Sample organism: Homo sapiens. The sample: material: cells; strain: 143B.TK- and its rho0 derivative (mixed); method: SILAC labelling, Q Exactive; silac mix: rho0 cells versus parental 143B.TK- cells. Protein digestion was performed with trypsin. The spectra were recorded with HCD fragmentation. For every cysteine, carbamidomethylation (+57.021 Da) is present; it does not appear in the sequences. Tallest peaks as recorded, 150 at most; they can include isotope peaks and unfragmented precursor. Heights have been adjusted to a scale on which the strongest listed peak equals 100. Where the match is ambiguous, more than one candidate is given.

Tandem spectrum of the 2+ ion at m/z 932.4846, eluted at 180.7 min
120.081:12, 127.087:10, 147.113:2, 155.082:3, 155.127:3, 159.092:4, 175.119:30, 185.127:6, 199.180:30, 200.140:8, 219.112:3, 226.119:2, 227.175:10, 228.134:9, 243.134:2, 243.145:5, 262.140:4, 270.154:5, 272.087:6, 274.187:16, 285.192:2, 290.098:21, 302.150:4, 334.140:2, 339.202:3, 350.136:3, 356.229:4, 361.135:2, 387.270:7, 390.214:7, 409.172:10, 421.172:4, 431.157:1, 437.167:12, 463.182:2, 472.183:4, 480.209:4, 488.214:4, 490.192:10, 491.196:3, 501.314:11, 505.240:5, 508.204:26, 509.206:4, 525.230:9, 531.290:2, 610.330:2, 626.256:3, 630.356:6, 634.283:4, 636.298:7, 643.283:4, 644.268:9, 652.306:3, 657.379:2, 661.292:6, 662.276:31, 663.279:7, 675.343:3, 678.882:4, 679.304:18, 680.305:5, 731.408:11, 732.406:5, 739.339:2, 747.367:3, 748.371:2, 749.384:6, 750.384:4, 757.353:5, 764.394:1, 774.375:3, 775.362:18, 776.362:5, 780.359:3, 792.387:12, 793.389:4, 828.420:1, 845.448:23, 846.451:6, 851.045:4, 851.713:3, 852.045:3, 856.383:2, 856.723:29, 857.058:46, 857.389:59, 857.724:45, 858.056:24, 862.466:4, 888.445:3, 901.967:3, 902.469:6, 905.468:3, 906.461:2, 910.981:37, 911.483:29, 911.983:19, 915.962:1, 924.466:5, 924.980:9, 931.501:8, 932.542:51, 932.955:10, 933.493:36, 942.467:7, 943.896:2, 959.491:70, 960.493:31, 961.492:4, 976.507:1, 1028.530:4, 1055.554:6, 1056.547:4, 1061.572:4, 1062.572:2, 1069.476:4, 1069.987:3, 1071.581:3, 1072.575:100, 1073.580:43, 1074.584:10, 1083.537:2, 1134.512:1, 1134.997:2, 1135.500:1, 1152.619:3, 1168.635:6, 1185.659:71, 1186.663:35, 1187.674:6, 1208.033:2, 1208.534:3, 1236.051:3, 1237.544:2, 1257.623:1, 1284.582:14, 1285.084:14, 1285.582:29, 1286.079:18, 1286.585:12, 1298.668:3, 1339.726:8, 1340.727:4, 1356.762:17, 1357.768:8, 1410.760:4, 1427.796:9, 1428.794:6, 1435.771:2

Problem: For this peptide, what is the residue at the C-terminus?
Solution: Residue: arginine (R).

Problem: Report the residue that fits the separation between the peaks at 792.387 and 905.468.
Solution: gap=113.081; residue=leucine or isoleucine (L/I); residue mass=113.084

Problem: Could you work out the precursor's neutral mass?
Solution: Multiplying (m/z − 1.00728) by 2 gives a neutral mass of 1862.955 Da.

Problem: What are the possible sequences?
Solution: SSDFAK[Carbamyl]IINNTENLVR
Certainty: 99%

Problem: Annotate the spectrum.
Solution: y9 (1072.575) | y10 (1185.659) | y8 (959.491) | y9 M+1 (1073.580) | y10 M+1 (1186.663) | y8 M+1 (960.493) | b6-NH3 (662.276) | II-CO internal (199.180) | y1 (175.119) | b5 (508.204) | y7 (845.448) | b3 (290.098) | b6 (679.304) | b7-NH3 (775.362) | y11 (1356.762) | y2 (274.187) | b4 (437.167) | b7 (792.387) | imm(F) (120.081) | y4 (501.314) | y6 (731.408) | II internal (227.175) | b5-H2O (490.192) | a4 (409.172) | y9 M+2 (1074.584) | IN internal (228.134) | y12 (1427.796) | y11 M+1 (1357.768) | IN-CO internal (200.140) | y11-NH3 (1339.726) | b6-NH3 M+1 (663.279) | FAK[Carbamyl] internal (390.214) | y8-NH3 (942.467) | y3 (387.270) | y12 M+1 (1428.794) | y5 (630.356) | y9-NH3 (1055.554) | y7 M+1 (846.451) | b3-H2O (272.087) | b6-H2O (661.292) | y10 M+2 (1187.674) | y10-NH3 (1168.635) | DFAK[Carbamyl] internal (505.240) | AK[Carbamyl] internal (243.145) | b6 M+1 (680.305) | b7-NH3 M+1 (776.362) | y6 M+1 (732.406) | y11-NH3 M+1 (1340.727) | b7 M+1 (793.389) | y12-NH3 (1410.760) | a5 (480.209) | AK[Carbamyl]I internal (356.229) | y8 M+2 (961.492) | b5 M+1 (509.206) | y11^2 (678.882) | SDFA internal (421.172) | b7-H2O (774.375) | b8 (905.468) | b8-NH3 (888.445) | b5-H2O M+1 (491.196) | SDF internal (350.136) | FA internal (219.112) | DFA internal (334.140) | K[Carbamyl]I internal (285.192) | y7-NH3 (828.420) | a7 (764.394)

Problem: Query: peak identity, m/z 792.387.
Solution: The ion at m/z 792.387 is b7, corresponding to the first 7 residues (SSDFAKI), charge 1+.

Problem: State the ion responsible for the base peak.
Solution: m/z 1072.575 = y9; the last 9 residues (INNTENLVR), charge 1+.

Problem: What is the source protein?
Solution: Phosphoserine aminotransferase (PSAT1, Q9Y617), residues 46 to 61.